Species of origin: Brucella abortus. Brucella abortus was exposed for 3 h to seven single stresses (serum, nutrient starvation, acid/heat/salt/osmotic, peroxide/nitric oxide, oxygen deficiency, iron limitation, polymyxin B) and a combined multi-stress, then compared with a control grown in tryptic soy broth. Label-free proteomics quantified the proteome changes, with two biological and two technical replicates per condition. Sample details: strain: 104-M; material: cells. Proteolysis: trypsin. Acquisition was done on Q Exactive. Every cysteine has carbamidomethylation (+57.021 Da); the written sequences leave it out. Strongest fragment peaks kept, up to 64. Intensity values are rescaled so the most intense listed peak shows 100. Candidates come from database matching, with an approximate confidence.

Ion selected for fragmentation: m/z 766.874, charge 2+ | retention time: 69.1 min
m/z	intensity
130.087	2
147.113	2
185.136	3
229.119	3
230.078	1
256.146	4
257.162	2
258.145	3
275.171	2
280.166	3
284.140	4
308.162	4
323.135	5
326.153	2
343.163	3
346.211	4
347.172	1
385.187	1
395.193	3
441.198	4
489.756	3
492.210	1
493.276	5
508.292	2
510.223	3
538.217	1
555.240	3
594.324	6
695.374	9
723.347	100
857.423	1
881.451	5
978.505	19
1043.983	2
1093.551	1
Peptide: [Gln->pyro-Glu]-QTLDNPWTTFAQK (0.99)
Calculated monoisotopic mass: 1531.7307 Da; Share of listed intensity explained: 37%; Bonds covered: 9 of 12; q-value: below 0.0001; Order not fixed by the main ion series: Q1-D4
Fragment ions:
147.113  y1
275.171  y2
346.211  y3
493.276  y4
594.324  y5
695.374  y6
881.451  y7
978.505  y8
489.756  y8²⁺
441.198  b4
555.240  b5
130.087  y1-NH3
257.162  y2-H2O
258.145  y2-NH3
308.162  b3-H2O
538.217  b5-NH3
343.163  int(LDN)
347.172  int(FAQ)
385.187  int(PWT)